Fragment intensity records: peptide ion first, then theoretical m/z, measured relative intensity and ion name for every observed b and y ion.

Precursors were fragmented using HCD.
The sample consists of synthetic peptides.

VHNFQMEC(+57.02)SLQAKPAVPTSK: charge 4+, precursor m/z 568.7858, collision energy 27
147.113  5 "y1"
216.626  2 "y4^2"
234.145  2 "y2"
237.135  9 "b2"
313.656  14 "b5^2"
350.205  5 "y7^2"
351.178  5 "b3"
379.176  4 "b6^2"
432.245  27 "y4"
443.697  8 "b7^2"
462.919  5 "y13^3"
498.246  10 "b4"
513.801  9 "y10^2"
549.613  4 "y15^3"
557.597  15 "b14^3"
570.343  13 "y11^2"
613.859  38 "y12^2"
626.305  44 "b5"
693.874  100 "y13^2"
699.404  24 "y7"
757.345  19 "b6"
758.395  52 "y14^2"
823.916  29 "y15^2"
827.499  4 "y8"
886.388  8 "b7"
898.536  7 "y9"
1026.594  4 "y10"

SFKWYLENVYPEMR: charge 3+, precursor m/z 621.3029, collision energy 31
175.119  6 "y1"
235.108  4 "b2"
266.631  14 "y4^2"
306.159  19 "y2"
348.163  7 "y5^2"
363.203  2 "b3"
435.202  4 "y3"
477.740  1 "b7^2"
532.255  100 "y4"
534.761  3 "b8^2"
549.282  4 "b4"
584.295  3 "b9^2"
695.318  55 "y5"
712.345  9 "b5"
714.353  1 "b11^2"
794.387  11 "y6"
814.401  2 "y12^2"
825.429  8 "b6"
908.429  12 "y7"
954.472  8 "b7"
1037.472  4 "y8"
1068.515  12 "b8"
1150.556  2 "y9"
1167.583  5 "b9"

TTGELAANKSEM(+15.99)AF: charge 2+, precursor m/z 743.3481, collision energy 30
166.086  30 "y1"
203.103  85 "b2"
237.123  29 "y2"
260.124  15 "b3"
384.159  20 "y3"
389.167  86 "b4"
492.726  3 "y9^2"
502.251  29 "b5"
513.201  3 "y4"
551.772  9 "b11^2"
573.288  15 "b6"
600.233  4 "y5"
625.290  10 "b12^2"
644.325  8 "b7"
660.809  5 "b13^2"
728.328  23 "y6"
758.368  5 "b8"
842.371  46 "y7"
913.408  87 "y8"
973.495  11 "b10"
984.445  100 "y9"
1097.530  43 "y10"
1102.537  15 "b11"
1226.572  8 "y11"
1249.573  6 "b12"
1283.594  34 "y12"

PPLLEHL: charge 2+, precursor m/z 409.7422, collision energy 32
132.102  9 "y1"
195.113  4 "b2"
269.161  100 "y2"
308.197  7 "b3"
344.195  14 "b6^2"
361.216  54 "y6^2"
398.203  33 "y3"
421.281  13 "b4"
511.287  38 "y4"
550.324  45 "b5"
624.372  37 "y5"
687.382  6 "b6"
721.424  67 "y6"

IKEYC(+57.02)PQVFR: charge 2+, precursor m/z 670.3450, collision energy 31
175.119  6 "y1"
242.186  17 "b2"
322.187  5 "y2"
371.229  15 "b3"
421.256  2 "y3"
534.292  2 "b4"
549.314  1 "y4"
613.803  50 "y9^2"
646.367  40 "y5"
694.323  4 "b5"
806.398  30 "y6"
969.461  52 "y7"
1098.504  100 "y8"
1226.599  4 "y9"

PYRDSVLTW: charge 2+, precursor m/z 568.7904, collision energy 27
205.097  66 "y1"
261.123  1 "b2"
306.145  68 "y2"
359.680  7 "b6^2"
416.222  15 "b7^2"
417.224  2 "b3"
419.229  2 "y3"
466.745  17 "b8^2"
532.251  3 "b4"
619.283  4 "b5"
718.352  38 "b6"
831.436  100 "b7"
876.457  2 "y7"
932.484  63 "b8"
1039.521  2 "y8"

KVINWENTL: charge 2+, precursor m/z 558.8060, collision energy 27
132.102  55 "y1"
228.171  14 "b2"
233.150  68 "y2"
341.255  77 "b3"
347.193  13 "y3"
385.713  4 "b6^2"
455.298  21 "b4"
476.235  11 "y4"
493.259  45 "b8^2"
641.377  52 "b5"
662.314  7 "y5"
770.420  80 "b6"
884.462  100 "b7"
985.510  66 "b8"

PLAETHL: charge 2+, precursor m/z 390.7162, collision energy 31
132.102  8 "y1"
211.144  29 "b2"
269.161  100 "y2"
282.181  6 "b3"
325.169  5 "b6^2"
370.208  48 "y3"
499.251  11 "y4"
512.271  5 "b5"
570.288  66 "y5"
649.330  4 "b6"
683.372  42 "y6"

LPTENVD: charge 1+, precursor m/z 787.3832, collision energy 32
211.144  45 "b2"
233.113  11 "y2"
312.192  40 "b3"
441.234  49 "b4"
555.277  100 "b5"
654.346  68 "b6"
674.299  80 "y6"

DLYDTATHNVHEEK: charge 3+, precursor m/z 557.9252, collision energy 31
147.113  6 "y1"
229.118  23 "b2"
276.155  12 "y2"
392.182  1 "b3"
405.198  7 "y3"
446.717  7 "y7^2"
497.241  11 "y8^2"
532.760  11 "y9^2"
542.257  11 "y4"
583.283  36 "y10^2"
640.797  50 "y11^2"
722.329  100 "y12^2"
755.368  11 "y6"
892.427  11 "y7"
993.475  9 "y8"
1064.512  4 "y9"
1165.560  2 "y10"